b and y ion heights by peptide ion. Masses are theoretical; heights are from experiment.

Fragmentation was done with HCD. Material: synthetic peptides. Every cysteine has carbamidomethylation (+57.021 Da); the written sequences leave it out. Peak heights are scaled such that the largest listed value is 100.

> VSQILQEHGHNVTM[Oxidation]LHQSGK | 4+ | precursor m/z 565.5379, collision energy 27
147.113 2 y1
187.108 27 b2
291.166 3 y3
315.166 13 b3
408.705 2 y7++
419.225 6 y4
428.250 7 b4
442.219 3 y12+++
459.229 9 y8++
481.916 2 b13+++
487.905 4 y13+++
508.763 4 y9++
530.920 5 y14+++
556.284 7 y5
565.291 46 b10++
565.785 100 y10++
573.606 10 y15+++
611.300 84 y16+++
622.313 5 b11++
634.314 3 y11++
648.995 67 y17+++
662.825 7 y12++
669.368 5 y6
686.006 67 b18+++
691.681 28 y18+++
720.692 82 y19+++
731.354 9 y13++
795.876 9 y14++
816.403 4 y7
859.905 15 y15++
916.447 26 y16++
917.451 26 y8
972.989 11 y17++

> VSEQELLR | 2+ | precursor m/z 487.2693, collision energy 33
175.119 17 y1
187.108 13 b2
288.203 15 y2
401.287 16 y3
530.330 28 y4
658.388 41 y5
787.431 47 y6
874.463 100 y7

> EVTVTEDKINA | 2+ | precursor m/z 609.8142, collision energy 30
204.098 13 y2
229.118 45 b2
330.166 26 b3
395.701 3 y7++
445.277 7 y4
530.282 10 b5
560.304 19 y5
689.346 21 y6
774.352 11 b7
790.394 100 y7
889.463 23 y8
902.447 9 b8
990.510 32 y9
1015.531 10 b9

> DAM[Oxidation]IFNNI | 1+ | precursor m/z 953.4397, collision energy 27
246.145 8 y2
334.107 100 b3
360.188 3 y3
447.191 48 b4
507.256 11 y4
594.259 20 b5
620.340 2 y5
708.302 6 b6
767.376 1 y6
822.345 7 b7

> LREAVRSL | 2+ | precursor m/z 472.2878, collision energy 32
132.102 4 y1
219.134 6 y2
363.224 12 b6++
399.235 5 b3
406.741 4 b7++
415.746 100 y7++
470.272 7 b4
545.341 6 y5
569.341 9 b5
674.383 8 y6

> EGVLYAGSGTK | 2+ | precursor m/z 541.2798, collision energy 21
147.113 2 y1
187.071 15 b2
286.140 33 b3
305.182 3 y3
342.172 3 y7++
392.214 4 y4
398.714 16 y8++
399.224 12 b4
448.248 6 y9++
449.235 31 y5
520.273 88 y6
562.287 5 b5
633.324 3 b6
683.336 100 y7
796.420 54 y8
895.488 4 y9
952.510 2 y10

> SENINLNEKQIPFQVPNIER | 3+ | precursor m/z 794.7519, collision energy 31
175.119 6 y1
217.082 17 b2
304.162 2 y2
314.674 6 y5++
331.125 23 b3
417.246 1 y3
444.209 6 b4
521.762 1 b9++
531.289 3 y4
550.298 14 y9++
558.252 4 b5
585.791 3 b10++
606.840 2 y10++
628.341 76 y5
642.333 1 b11++
671.336 6 b6
727.410 25 y6
734.917 2 y12++
785.379 1 b7
855.468 23 y7
856.460 13 y14++
913.002 2 y15++
914.421 4 b8
970.023 8 y16++
1002.537 14 y8
1026.565 3 y17++
1042.516 4 b9
1083.587 5 y18++
1099.589 100 y9
1170.575 16 b10
1212.674 7 y10
1283.659 11 b11
1340.732 5 y11

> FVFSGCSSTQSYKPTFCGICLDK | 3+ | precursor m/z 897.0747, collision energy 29
147.113 12 y1
247.144 83 b2
262.140 12 y2
375.224 12 y3
394.213 12 b3
481.245 6 b4
535.254 23 y4
605.783 6 y10++
669.831 8 y11++
705.360 23 y6
858.908 9 y14++
865.391 26 y7
909.432 9 y15++
952.948 19 y16++
996.464 31 y17++
1012.459 9 y8
1076.479 14 y18++
1104.990 49 y19++
1113.507 7 y9
1148.506 61 y20++
1210.559 100 y10
1214.542 8 b21++
1222.040 79 y21++
1338.654 18 y11
1501.718 7 y12
1588.750 10 y13

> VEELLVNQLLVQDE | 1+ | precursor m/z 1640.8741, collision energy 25
358.161 2 b3
391.146 4 y3
471.245 8 b4
490.214 3 y4
584.329 26 b5
603.298 4 y5
683.397 33 b6
716.383 5 y6
797.440 11 b7
844.441 9 y7
925.499 49 b8
958.484 19 y8
1038.583 100 b9
1057.552 5 y9
1151.667 78 b10
1170.636 3 y10
1250.735 52 b11
1378.794 8 b12
1493.821 2 b13

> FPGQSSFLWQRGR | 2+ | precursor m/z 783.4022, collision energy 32
175.119 41 y1
232.140 16 y2
245.128 13 b2
302.150 7 b3
388.242 5 y3
430.208 14 b4
516.300 5 y4
632.831 5 y10++
661.342 36 y11++
702.379 5 y5
709.868 100 y12++
1049.564 4 y8
1136.596 12 y9
1321.676 7 y11
1391.686 5 b12